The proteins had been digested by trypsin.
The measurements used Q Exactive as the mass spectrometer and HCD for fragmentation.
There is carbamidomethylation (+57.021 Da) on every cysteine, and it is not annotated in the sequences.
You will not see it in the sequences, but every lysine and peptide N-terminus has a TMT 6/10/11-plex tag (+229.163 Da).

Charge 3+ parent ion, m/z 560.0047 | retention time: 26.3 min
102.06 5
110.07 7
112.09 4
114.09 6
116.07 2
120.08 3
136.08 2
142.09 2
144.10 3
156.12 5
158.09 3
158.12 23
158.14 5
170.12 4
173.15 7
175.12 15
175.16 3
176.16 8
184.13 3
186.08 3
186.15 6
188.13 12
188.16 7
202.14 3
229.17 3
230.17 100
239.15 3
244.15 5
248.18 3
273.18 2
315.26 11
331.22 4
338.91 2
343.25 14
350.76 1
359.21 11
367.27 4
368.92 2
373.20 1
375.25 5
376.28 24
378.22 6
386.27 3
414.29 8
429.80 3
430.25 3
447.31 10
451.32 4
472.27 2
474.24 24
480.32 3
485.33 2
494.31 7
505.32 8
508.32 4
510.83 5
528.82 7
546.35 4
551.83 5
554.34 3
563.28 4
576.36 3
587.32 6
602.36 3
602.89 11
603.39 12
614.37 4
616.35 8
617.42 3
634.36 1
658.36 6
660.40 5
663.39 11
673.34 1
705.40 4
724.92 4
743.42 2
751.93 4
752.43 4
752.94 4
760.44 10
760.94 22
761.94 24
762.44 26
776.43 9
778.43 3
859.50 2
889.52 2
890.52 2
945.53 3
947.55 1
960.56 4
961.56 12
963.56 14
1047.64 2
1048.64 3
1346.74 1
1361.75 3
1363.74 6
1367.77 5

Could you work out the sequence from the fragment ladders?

The 3+ precursor at m/z 560.0047 corresponds to a neutral mass of 1676.992 Da.

y series | from C-terminus | start H2O + H+ (19.018):
y1 376.28: +357.26 = K(+229.16)
y2 447.31: +71.03 = A
y3 576.36: +129.05 = E
y4 663.39: +87.03 = S
Going from the last y ion to the whole peptide (MH+): 1014.61 = residues left unassigned

The b series goes from the N-terminus, and its starting value is a proton (1.007):
b1 359.21: +358.20 = E with the terminal +229.16
b2 474.24: +115.03 = D
b3 587.32: +113.08 = L/I
b4 658.36: +71.04 = A

b 658.36 plus y 663.39 differs from the neutral mass plus two protons by 357.26 = K(+229.16)

This spectrum was matched to EDLAKSEAK, which has a computed mass of 1676.992 Da. The ladders do not distinguish L from I.

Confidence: 0.98
Identified fragments: [(230.17, "cleaved tag"), (376.28, "y1"), (474.24, "b2"), (603.39, "y7^2+ isotope"), (602.89, "y7^2+"), (359.21, "b1"), (663.39, "y4"), (447.31, "y2"), (616.35, "b7^2+"), (587.32, "b3"), (658.36, "b4"), (660.40, "y8^2+"), (102.06, "immonium E"), (510.83, "y5^2+"), (551.83, "b6^2+"), (331.22, "a1"), (546.35, "y6^2+"), (508.32, "b5^2+"), (576.36, "y3")]